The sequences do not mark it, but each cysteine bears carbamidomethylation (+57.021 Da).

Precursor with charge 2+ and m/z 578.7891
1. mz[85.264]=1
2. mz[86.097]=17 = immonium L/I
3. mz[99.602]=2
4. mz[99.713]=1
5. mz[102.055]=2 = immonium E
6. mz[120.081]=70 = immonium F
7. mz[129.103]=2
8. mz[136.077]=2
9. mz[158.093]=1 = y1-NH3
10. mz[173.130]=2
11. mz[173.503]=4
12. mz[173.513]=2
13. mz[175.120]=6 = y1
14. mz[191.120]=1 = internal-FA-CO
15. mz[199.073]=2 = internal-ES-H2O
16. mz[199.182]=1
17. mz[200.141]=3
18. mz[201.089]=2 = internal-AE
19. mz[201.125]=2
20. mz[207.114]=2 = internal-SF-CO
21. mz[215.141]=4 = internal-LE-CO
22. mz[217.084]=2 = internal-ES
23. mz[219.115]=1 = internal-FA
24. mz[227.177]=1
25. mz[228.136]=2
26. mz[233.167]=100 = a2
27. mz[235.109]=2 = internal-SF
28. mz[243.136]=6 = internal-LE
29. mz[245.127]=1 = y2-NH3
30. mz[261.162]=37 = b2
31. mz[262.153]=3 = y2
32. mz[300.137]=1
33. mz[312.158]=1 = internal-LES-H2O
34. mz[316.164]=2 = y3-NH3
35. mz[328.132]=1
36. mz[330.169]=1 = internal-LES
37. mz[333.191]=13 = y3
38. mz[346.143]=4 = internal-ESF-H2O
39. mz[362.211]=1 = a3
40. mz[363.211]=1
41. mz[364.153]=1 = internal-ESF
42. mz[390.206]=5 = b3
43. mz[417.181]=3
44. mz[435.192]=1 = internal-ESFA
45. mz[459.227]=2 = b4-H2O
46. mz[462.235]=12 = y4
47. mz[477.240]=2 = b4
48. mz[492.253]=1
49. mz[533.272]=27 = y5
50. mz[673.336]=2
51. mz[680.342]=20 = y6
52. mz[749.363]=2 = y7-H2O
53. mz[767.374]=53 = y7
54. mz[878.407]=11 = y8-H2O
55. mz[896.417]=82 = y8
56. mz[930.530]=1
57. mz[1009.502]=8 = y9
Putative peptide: FLESFAEASR
Confidence in the match: 0.99
Elemental formula: C52H77N13O17; Error: +6.6 ppm; Share of listed intensity explained: 94%; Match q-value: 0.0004; From protein: Imidazoleglycerol-phosphate dehydratase (HIS3, P06633); Organism: Saccharomyces cerevisiae; Observed mass: 1155.564 Da; Peptide ends: one end was not made by the enzyme; Residues whose order the peaks leave open: none

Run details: Organism of origin: Saccharomyces cerevisiae. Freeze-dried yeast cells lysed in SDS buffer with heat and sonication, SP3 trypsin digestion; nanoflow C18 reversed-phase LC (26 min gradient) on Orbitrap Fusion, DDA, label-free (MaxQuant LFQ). Digested with trypsin. The peptide ions were fragmented by HCD.